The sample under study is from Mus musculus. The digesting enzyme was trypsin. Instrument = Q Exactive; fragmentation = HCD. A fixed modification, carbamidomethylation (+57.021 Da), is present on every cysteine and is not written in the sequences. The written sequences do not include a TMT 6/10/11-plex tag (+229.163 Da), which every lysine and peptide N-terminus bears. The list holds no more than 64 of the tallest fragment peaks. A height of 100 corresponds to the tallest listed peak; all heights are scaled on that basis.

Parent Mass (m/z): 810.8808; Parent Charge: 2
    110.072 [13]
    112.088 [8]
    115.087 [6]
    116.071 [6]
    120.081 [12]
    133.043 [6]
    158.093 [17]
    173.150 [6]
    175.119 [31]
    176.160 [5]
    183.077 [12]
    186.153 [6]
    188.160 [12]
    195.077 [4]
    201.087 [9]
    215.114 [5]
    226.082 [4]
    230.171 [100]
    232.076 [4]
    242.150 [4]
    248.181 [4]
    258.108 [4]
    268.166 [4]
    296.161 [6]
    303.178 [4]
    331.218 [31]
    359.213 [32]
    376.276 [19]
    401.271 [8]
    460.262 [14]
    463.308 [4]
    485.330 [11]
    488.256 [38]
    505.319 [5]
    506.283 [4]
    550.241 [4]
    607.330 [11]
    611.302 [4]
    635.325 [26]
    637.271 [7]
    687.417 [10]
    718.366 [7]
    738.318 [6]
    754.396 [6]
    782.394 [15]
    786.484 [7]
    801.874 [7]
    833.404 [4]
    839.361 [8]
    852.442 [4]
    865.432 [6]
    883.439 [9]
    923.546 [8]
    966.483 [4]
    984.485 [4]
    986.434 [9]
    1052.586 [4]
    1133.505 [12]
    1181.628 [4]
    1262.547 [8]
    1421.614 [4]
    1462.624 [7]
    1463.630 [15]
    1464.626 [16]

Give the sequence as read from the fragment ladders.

From precursor m/z 810.8808 and charge 2+, the neutral mass comes to 1619.747 Da.

Reading from the C-terminal end, the y series starts at water plus a proton (19.018):
y1 175.119: +156.101 = R
y? 303.178: +128.059 = a gap that may be Q, or A + G (this step gives no order)
y? 550.241: +247.063 = a gap that may be C(+57.02) + S (this step gives no order)
y? 637.271: +87.030 = S
y? 738.318: +101.047 = T
y? 839.361: +101.043 = T
y? 986.434: +147.073 = F
y? 1133.505: +147.071 = F
y? 1262.547: +129.042 = E
Final y -> MH+: 358.21 = E with the terminal +229.16

b series | from N-terminus | start H+ (1.007):
b1 359.213: +358.206 = E with the terminal +229.16
b2 488.256: +129.043 = E
b3 635.325: +147.069 = F
b4 782.394: +147.069 = F
b5 883.439: +101.045 = T
b6 984.485: +101.046 = T

Together the steps give EEFFTTS<247.063><128.059>R, with each open stretch written as its mass.

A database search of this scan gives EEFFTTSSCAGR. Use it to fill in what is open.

- SC(+57.02): calculated 247.063, observed 247.063
- AG: calculated 128.059, observed 128.059
Whole peptide: calculated 1619.745 Da, measured 1619.747.

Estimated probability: 0.99
Fragment annotation: 175.119 (y1); 303.178 (y3); 550.241 (y5); 637.271 (y6); 738.318 (y7); 839.361 (y8); 986.434 (y9); 1133.505 (y10); 1262.547 (y11); 359.213 (b1); 488.256 (b2); 635.325 (b3); 782.394 (b4); 883.439 (b5); 984.485 (b6); 158.093 (y1-NH3); 215.114 (y2-NH3); 865.432 (b5-H2O); 966.483 (b6-H2O); 331.218 (a1); 460.262 (a2); 607.330 (a3); 754.396 (a4); 801.874 (prec-H2O++); 232.076 (internal CA); 112.088 (R-NH3 immonium); 120.081 (F immonium); 133.043 (C(cam) immonium); 230.171 (tag ion)